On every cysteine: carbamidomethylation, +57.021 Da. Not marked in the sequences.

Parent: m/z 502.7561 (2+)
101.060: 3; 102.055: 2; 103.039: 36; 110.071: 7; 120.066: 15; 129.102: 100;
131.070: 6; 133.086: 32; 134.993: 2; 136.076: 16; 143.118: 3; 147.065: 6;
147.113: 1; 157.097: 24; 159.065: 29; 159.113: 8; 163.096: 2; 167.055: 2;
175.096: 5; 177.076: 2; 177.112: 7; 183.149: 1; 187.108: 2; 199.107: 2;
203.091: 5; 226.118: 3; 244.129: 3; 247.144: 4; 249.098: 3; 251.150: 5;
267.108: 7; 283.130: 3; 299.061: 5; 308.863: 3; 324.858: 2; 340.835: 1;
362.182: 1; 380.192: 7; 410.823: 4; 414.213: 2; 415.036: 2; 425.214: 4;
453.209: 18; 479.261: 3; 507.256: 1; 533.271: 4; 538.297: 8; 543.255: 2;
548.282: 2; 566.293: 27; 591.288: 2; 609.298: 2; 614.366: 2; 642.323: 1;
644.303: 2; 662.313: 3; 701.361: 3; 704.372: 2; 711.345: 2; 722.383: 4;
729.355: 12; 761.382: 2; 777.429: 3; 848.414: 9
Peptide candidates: {"GVSVEHLYT": 0.99}
Molecular formula: C45H69N11O15
Calculated mass: 1003.4975 Da
Mass error: +0.2 ppm
Explained intensity: 53%
Protein: Small ribosomal subunit protein uS5 (rpsE, P73304)
Precursor neutral mass: 1003.498 Da
Labelled peaks: 129.10 -> a2; 157.10 -> b2; 453.21 -> int. SVEH; 136.08 -> Y immonium; 120.07 -> y1; 848.41 -> y7; 159.11 -> int. VS-CO; 380.19 -> int. EHL; 267.11 -> int. EH; 110.07 -> H immonium; 251.15 -> int. HL; 533.27 -> y4; 722.38 -> b7; 283.13 -> y2; 662.31 -> y5; 244.13 -> b3; 226.12 -> b3-H2O; 249.10 -> int. EH-H2O; 479.26 -> int. VEHL; 102.06 -> y1-H2O; 591.29 -> b6-H2O; 543.26 -> int. EHLY; 187.11 -> int. VS; 761.38 -> y6; 414.21 -> int. HLY; 644.30 -> y5-H2O; 704.37 -> b7-H2O; 609.30 -> b6; 362.18 -> int. EHL-H2O

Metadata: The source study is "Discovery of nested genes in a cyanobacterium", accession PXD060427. The biological source of the sample is Synechocystis sp. PCC 6803. The study combined ribosome profiling and deep proteomics to identify nested genes in the cyanobacterium Synechocystis sp. PCC 6803. FLAG-tagged proteins, including nested-gene products and their host-gene products, with sfGFP-FLAG as control, were expressed from a rhamnose-inducible plasmid and subjected to anti-FLAG co-immunoprecipitation in triplicate. Sample details: strain: PCC 6803; material: cells; genotype: wild type with plasmid pVZ322S expressing Slr1079-3xFLAG; treatment: bait: Slr1079-3xFLAG; time: 24 h after rhamnose induction; medium: CD medium (high-density cultivation); extract: anti-FLAG co-immunoprecipitation eluate. The digesting enzyme was trypsin. For these measurements the instrument was Q Exactive HF. These are deconvoluted peaks, so an ion of higher charge, the precursor included, can appear at its 1+ m/z.